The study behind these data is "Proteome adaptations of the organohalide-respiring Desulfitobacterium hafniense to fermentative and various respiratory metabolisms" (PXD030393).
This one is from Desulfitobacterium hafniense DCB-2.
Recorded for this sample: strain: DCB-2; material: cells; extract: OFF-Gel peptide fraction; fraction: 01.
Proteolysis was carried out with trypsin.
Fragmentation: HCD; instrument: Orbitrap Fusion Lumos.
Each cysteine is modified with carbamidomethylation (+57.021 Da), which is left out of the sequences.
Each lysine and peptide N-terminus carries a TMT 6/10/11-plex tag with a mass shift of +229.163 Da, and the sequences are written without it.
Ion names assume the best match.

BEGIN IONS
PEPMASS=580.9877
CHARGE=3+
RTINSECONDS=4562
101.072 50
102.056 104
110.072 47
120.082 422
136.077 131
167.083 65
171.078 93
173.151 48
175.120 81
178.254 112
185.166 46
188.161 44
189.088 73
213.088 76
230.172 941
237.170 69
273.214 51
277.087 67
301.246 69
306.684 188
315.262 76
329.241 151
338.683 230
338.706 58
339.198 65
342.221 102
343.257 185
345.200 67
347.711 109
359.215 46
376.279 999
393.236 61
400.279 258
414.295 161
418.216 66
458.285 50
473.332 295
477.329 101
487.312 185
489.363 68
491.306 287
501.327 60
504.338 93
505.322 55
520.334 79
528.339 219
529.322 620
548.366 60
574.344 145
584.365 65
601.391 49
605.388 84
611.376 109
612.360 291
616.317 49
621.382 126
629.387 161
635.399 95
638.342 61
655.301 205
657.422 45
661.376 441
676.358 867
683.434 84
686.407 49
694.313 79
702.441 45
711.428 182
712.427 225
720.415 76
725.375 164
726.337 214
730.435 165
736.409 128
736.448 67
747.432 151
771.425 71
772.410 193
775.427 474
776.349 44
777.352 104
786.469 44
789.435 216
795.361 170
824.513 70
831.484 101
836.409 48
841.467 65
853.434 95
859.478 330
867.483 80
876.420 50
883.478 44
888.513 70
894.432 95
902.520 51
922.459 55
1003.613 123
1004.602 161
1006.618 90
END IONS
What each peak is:
mz,ion
376.279,y(1) +K
491.306,y(2) +D
638.342,y(3) +M[+15.9949]
725.375,y(4) +S
853.434,y(5) +Q
329.241,b(1) +V
400.279,b(2) +A
529.322,b(3) +E
676.358,b(4) +M[+15.9949]
775.427,b(5) +V
888.513,b(6) +I
574.344,y(3)-CH4SO
661.376,y(4)-CH4SO
789.435,y(5)-CH4SO
836.409,y(5)-NH3
418.216,y(5)-H2O^2+
902.520,y(6)-CH4SO
612.360,b(4)-CH4SO
711.428,b(5)-CH4SO
824.513,b(6)-CH4SO
301.246,a(1)
501.327,a(3)
747.432,a(5)
101.072,Imm-Q
102.056,Imm-E
230.172,whole tag
Best hit: VAEM[+15.9949]VIQSM[+15.9949]DK [firm, 99%]
Mods: oxidation on M4 and oxidation on M9 | Matched intensity: 47% | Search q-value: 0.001 | Protein: Polysaccharide biosynthesis protein CapD (Dhaf_4505, B8FWK8) | Residues: 416-426 | Observed mass: 1739.941 Da | Order taken from the database: none